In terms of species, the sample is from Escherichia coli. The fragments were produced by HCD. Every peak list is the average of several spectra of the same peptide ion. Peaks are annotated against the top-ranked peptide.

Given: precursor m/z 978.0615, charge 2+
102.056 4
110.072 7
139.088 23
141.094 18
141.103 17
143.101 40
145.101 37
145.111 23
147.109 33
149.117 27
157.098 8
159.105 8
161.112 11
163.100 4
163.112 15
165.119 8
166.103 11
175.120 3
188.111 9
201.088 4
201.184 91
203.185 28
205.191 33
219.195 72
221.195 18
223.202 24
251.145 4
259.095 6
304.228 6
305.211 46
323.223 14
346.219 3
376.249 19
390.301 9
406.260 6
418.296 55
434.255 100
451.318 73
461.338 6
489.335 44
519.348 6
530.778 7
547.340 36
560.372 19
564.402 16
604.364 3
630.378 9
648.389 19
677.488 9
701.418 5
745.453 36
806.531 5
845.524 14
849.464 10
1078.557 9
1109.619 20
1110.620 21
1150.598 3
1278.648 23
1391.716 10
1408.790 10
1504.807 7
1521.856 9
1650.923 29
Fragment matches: b1 = 434.255, y1 = 451.318, tag ion = 305.211, b2 = 547.340, b9 = 1278.648, b3 = 648.389, y2 = 564.402, b10 = 1391.716, y10 = 1408.790, b3-H2O = 630.378, y11 = 1521.856, y3 = 677.488, b7 = 1078.557, b11 = 1504.807, a1 = 406.260, a2 = 519.348, y4 = 806.531, b4-H2O = 701.418, imm E = 102.056
Candidate: [iTRAQ8plex]-EITAEETAELLK[iTRAQ8plex] [0.99]
Mods: an iTRAQ 8-plex tag on the N-terminus and an iTRAQ 8-plex tag on K12 | Formula: C72[13C]14H147N19[15N]2O29 | Backbone bonds with an ion: 8 of 11 | From protein: NAD(P) transhydrogenase subunit beta (pntB, P0AB67) | Residues: 293-304 | Protein's organism: Escherichia coli | Stretches of unproven order: A4-T7